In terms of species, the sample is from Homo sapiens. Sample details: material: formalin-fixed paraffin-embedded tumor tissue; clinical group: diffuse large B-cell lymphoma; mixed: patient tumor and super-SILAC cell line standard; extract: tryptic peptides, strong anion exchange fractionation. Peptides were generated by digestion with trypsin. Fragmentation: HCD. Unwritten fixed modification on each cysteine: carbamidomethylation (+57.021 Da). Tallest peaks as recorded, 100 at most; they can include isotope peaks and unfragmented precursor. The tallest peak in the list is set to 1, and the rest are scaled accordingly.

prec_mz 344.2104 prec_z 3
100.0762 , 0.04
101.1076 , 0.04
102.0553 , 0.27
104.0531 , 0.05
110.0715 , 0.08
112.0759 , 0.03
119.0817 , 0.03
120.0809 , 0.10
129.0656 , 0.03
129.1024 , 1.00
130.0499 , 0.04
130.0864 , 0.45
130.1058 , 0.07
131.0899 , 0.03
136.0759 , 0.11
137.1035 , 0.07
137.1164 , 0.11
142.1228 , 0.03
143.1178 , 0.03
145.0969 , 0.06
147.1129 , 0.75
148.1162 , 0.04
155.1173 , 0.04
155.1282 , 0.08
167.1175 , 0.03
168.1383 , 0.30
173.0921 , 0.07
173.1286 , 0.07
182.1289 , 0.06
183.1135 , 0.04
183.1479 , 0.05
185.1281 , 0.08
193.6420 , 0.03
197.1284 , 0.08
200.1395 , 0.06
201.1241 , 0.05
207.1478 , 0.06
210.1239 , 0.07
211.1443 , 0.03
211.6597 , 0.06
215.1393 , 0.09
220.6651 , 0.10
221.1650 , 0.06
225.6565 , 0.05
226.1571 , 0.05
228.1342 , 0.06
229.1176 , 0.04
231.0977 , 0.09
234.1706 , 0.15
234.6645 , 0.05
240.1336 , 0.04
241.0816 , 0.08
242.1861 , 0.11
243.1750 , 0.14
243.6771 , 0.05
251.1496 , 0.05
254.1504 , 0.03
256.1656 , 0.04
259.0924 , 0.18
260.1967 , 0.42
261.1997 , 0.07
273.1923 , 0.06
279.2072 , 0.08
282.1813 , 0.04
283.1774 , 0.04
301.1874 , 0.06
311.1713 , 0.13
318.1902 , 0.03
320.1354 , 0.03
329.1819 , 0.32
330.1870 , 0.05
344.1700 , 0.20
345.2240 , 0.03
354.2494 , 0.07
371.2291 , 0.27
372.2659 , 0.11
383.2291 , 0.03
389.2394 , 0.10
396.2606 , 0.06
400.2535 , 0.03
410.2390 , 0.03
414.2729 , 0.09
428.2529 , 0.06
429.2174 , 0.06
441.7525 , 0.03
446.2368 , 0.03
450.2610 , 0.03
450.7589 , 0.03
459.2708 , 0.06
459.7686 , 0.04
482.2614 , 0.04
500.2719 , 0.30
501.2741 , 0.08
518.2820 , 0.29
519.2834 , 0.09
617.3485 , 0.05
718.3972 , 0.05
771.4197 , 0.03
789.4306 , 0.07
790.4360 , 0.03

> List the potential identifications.
IKATVEELK
ID confidence: very strong, 99%
Lower-ranked matches: nothing close

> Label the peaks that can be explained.
y1 147.1129
y2 260.1967
y3 389.2394
y4 518.2820
y5 617.3485
y6 718.3972
y7 789.4306
y8++ 459.2708
b2 242.1861
b4 414.2729
b7 771.4197
y1-H2O 129.1024
y1-NH3 130.0864
y3-H2O 371.2291
y4-H2O 500.2719
y8-H2O++ 450.2610
y8-NH3++ 450.7589
b4-H2O 396.2606
internal KAT-H2O 283.1774
internal KAT 301.1874
internal KATV 400.2535
immonium K 101.1076
immonium E 102.0553
y1-H2O isotope 130.1058
y1-NH3 isotope 131.0899
y1 isotope 148.1162
y2 isotope 261.1997
y8++ isotope 459.7686
y4-H2O isotope 501.2741
y4 isotope 519.2834
y7 isotope 790.4360

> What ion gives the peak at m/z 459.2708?
For m/z 459.2708, the assignment is y8++: the last 8 residues (KATVEELK), charge 2+.

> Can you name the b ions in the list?
b2, b4 and b7.